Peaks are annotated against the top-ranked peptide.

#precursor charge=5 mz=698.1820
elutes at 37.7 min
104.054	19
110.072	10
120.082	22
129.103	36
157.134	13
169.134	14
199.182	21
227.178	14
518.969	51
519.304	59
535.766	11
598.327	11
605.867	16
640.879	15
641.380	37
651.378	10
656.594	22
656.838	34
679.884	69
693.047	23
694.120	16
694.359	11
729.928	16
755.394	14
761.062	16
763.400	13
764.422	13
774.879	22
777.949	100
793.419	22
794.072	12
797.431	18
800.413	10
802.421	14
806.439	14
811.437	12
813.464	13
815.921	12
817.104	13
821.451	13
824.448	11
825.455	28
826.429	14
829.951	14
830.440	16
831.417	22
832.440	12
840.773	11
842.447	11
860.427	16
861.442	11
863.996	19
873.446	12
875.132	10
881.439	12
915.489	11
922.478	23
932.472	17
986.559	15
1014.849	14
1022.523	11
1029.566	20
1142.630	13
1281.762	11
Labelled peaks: y8 986.559, y11++ +TTL 651.378, y12++ +G 679.884, y14++ +PV 777.949, y14+++ 518.969, y15++ +A 813.464, y16++ +T 863.996, b8 860.427, b14++ 774.879, b15++ +L 831.417, b17-H2O++ 922.478, immonium M 104.054, immonium F 120.082, y14+++ M+1 519.304
Likeliest peptide: DFSKPVGEVMTKDNLVTAPVGTTLEQAKEILR
Estimated probability: 0.90
Modified residues: none; Elemental formula: C153H256N40O50S; Backbone bonds with an ion: 9 of 31; Observed mass: 3485.874 Da; Order not shown by the fragments: D1-E8, V9-N14, P19-V20, T22-L24, E25-R32

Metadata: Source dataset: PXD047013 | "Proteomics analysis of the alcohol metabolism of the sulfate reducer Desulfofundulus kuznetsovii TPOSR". Sampled organism(s): Desulfofundulus sp. TPOSR. Sample conditions: strain: TPOSR (DSM 110707); genome: GCF_011393055.1; material: cells; treatment: lactate (20 mM) as electron donor; time: mid-exponential phase. Enzymatic digestion was performed using trypsin. The measurements used Orbitrap Exploris 480 as the mass spectrometer and HCD for fragmentation.